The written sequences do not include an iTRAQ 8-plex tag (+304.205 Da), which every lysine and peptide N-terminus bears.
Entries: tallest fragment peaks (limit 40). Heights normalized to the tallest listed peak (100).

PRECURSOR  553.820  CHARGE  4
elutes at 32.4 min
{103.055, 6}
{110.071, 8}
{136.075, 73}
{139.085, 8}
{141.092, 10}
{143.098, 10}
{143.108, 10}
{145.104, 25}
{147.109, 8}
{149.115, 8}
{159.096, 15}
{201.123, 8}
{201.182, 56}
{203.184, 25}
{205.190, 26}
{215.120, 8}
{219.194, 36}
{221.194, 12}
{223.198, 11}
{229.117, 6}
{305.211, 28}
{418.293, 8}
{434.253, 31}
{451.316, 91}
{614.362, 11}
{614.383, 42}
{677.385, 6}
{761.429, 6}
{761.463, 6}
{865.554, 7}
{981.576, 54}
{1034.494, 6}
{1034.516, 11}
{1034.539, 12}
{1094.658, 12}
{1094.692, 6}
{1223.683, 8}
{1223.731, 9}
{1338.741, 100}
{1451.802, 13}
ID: EKDLEDLFYK
Certainty: 99%
Not ruled out: -
Mods: only the fixed ones | Chemical formula: C81[13C]21H162N21[15N]3O29 | From protein: RRM domain-containing protein (SRSF9, A0ABI8A1G2) | Position in protein: 27-36 | Precursor neutral mass: 2211.251 Da
Labelled peaks:
y(1) +K 451.316
y(2) +Y 614.383
y(3) +F 761.463
b(1) +E 434.253
b(3) +KD 981.576
b(4) +L 1094.658
b(5) +E 1223.731
b(6) +D 1338.741
b(7) +L 1451.802
int(DL-28) 201.123
int(DL) 229.117
immonium Y 136.075
cleaved tag 305.211

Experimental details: Organism: Felis catus. Experimental condition: time: 7 days post-infection. Cleaved with trypsin. Acquisition instrument: TripleTOF 5600.